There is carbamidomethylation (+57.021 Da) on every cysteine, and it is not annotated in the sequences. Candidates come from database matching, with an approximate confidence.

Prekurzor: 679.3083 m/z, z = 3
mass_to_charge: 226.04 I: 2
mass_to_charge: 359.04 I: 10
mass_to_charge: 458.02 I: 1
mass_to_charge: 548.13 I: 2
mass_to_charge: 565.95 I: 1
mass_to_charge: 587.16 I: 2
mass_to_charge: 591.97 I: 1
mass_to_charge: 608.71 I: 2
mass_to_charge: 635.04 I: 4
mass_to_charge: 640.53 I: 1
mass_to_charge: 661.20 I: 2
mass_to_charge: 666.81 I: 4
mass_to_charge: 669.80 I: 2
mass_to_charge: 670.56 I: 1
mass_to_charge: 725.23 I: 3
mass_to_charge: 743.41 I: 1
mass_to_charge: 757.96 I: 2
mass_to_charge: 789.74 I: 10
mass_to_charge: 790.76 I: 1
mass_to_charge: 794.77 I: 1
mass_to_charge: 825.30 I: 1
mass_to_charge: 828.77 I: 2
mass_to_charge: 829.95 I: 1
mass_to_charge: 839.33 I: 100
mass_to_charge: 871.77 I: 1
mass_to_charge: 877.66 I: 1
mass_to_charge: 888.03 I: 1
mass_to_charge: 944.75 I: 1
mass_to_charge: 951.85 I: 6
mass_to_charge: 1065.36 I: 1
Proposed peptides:
- AGSYHFEWDKEVEVPQD | 90%
Modified residues: none | Elemental formula: C92H126N22O31 | Theoretical neutral mass: 2034.8959 Da | Mass error: +3.5 ppm | Share of listed intensity explained: 81% | Bond coverage: 4 of 16 | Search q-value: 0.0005 | Protein match: 6-phosphogluconate dehydrogenase, decarboxylating (C8U37_10721, A0A2T5ILF1) | Residues: 462-478 | Organism: Trichococcus patagoniensis | Residues whose order the peaks leave open: A1-V12, P15-Q16
Fragment assignments:
| m/z | ion |
|---|---|
| 839.33 | b14²⁺ |
| 359.04 | y3 |
| 789.74 | b13²⁺ |
| 951.85 | b16²⁺ |
| 635.04 | b16³⁺ |
| 666.81 | b11-H2O²⁺ |
| 725.23 | b12²⁺ |
| 587.16 | y5 |

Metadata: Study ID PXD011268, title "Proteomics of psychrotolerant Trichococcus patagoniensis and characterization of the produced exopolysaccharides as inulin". Source organism: Trichococcus patagoniensis. Conditions of this sample: strain: DSM 18806T; material: cells; treatment: growth at 30 °C; extract: French press lysate, in-gel tryptic digest; fraction: gel slice b. Digestion of the proteins employed trypsin. Which instrument and fragmentation? LTQ Orbitrap and CID. Fragments were measured at unit resolution, so match them within 0.5 m/z.